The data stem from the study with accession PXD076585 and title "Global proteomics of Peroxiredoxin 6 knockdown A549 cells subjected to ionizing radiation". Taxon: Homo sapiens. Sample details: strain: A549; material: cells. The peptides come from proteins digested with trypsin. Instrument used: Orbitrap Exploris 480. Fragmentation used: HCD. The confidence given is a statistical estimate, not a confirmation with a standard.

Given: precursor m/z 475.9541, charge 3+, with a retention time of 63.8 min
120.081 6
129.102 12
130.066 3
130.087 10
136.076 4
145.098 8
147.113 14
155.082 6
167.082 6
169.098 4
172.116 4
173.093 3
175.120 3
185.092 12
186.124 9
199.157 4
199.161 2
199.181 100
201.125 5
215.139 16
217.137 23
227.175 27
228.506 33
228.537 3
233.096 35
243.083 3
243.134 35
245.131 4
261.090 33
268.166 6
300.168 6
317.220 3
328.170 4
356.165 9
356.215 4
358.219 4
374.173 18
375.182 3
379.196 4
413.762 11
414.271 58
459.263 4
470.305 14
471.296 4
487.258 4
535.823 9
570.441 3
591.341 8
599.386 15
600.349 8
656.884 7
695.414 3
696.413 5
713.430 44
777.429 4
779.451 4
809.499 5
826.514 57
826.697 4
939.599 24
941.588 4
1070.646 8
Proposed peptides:
#1 LLEMILNK[+57.0215]PGLK - moderate, 75%
Ion assignments:
- a2, 199.181
- y4, 414.271
- y7, 826.514
- b6, 713.430
- internal LE, 243.134
- internal EM-28, 233.096
- internal EM, 261.090
- b2, 227.175
- y8, 939.599
- internal MI-28, 217.137
- internal LEM, 374.173
- internal LE-28, 215.139
- y5, 599.386
- y1, 147.113
- y8^2, 470.305
- y1-18, 129.102
- y7^2, 413.762
- y1-17, 130.087
- internal LEM-18, 356.165
- y9^2, 535.823
- y10-18^2, 591.341
- y9, 1070.646
- b5, 600.349
- y11^2, 656.884
- internal PG, 155.082
- internal PGL, 268.166
- internal NK[+57.0215], 300.168
- y6-17, 696.413
- y7-17, 809.499
- b3, 356.215
- b4, 487.258
- internal MI, 245.131
- a4, 459.263
- internal MIL, 358.219
- y3, 317.220
- b6-18, 695.414